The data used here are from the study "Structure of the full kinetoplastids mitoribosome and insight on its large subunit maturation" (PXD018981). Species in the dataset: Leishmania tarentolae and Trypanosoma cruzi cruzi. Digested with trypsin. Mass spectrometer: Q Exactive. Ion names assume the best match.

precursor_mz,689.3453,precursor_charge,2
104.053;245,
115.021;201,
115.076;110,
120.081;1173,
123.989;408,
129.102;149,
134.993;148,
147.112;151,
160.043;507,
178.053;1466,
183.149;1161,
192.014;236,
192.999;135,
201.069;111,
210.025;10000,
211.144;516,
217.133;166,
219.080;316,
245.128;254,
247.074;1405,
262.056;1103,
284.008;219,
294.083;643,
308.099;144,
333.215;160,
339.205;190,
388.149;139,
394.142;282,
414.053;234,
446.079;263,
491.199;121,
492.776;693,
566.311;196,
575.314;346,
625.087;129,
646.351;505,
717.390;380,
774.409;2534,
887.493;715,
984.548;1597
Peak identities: y_1 +K (147.11) | y_3 +SV (333.22) | y_6 +GNA (575.31) | y_7 +A (646.35) | y_8 +A (717.39) | y_9 +G (774.41) | y_10 +I (887.49) | y_11 +P (984.55) | y_11²⁺ (492.78) | y_12²⁺ +F (566.31) | b_2 +MD (247.07) | b_3 +F (394.14) | b_4 +P (491.20) | y_1-H2O (129.10) | a_2 (219.08) | internal PIGA (339.21) | Imm-M (104.05) | Imm-F (120.08)
Sequence: MDFPIGAAGNASVK
Match confidence: 0.99
Precursor mass error: +0.2 ppm | Share of listed intensity explained: 38% | Bonds covered: 9 of 13 | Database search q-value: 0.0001 | Source protein: Uncharacterized protein (C3747_29g1005c, A0A2V2X6F9) | Position in protein: 101-114 | Observed mass: 1376.676 Da | Stretches of unproven order: M1-D2, G9-A11, S12-V13